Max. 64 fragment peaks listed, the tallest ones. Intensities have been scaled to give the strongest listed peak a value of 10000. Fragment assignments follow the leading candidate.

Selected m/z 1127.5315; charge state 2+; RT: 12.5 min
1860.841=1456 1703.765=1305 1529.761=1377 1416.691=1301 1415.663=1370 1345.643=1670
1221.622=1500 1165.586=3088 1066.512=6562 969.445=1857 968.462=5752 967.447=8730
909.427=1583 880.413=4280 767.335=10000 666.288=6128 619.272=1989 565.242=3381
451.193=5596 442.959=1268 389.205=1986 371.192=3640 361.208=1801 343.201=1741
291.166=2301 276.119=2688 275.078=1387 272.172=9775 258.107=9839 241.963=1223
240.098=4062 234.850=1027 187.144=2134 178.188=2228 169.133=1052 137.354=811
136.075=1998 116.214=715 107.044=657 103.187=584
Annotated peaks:
- 291.166: y3
- 451.193: y4
- 565.242: y5
- 666.288: y6
- 767.335: y7
- 880.413: y8
- 967.447: y9
- 1066.512: y10
- 1165.586: y11
- 1415.663: y13
- 276.119: b3
- 389.205: b4
- 258.107: b3-H2O
- 371.192: b4-H2O
- 361.208: a4
- 275.078: int NC(+57.02)
- 136.075: imm. Y
Suggested sequence: SSTIYGTESYVVSLTTNC(+57.02)SGK, probability 99%
Elemental formula: C95H152N24O37S
Theoretical neutral mass: 2253.0471 Da
Precursor error: +0.6 ppm
Cleavages seen: 12 of 20
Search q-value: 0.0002
Order not fixed by the main ion series: S1-T3, Y5-E8, S9-Y10, S19-K21

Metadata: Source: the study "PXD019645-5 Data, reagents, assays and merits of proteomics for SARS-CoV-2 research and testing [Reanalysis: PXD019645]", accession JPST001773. Peptides were generated by digestion with trypsin. Instrument of acquisition: Orbitrap Fusion Lumos.